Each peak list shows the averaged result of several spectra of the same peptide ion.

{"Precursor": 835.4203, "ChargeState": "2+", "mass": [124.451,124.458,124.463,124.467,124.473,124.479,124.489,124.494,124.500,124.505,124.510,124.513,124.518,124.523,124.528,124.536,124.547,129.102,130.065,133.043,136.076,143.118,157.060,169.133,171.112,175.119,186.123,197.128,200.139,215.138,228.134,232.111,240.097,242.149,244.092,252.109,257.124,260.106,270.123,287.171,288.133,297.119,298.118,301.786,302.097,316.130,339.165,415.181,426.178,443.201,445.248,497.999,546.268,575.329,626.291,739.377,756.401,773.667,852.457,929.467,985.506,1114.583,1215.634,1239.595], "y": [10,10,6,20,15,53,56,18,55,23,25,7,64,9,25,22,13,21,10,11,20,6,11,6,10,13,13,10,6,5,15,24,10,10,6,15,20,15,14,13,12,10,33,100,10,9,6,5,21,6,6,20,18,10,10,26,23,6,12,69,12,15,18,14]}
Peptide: EWQQLTGAPLHNLY
Estimated probability: 90%
Next best: none in contention
Modified residues: none
Monoisotopic mass: 1668.8260 Da
Cleavages seen: 4 of 13
From protein: Enterobactin synthase component F (entF, P11454)
Species: Escherichia coli
Residues whose order the peaks leave open: E1-W2, Q3-L5, T6-A8, P9-L10, H11-Y14
What each peak is: b2-H2O = 298.118; y6-NH3 = 739.377; y6 = 756.401; b3-H2O = 426.178; imm. Y = 136.076; y4 = 546.268; a2 = 288.133; y9 = 985.506; b2 = 316.130

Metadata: The biological source of the sample is Escherichia coli. Fragmentation: HCD.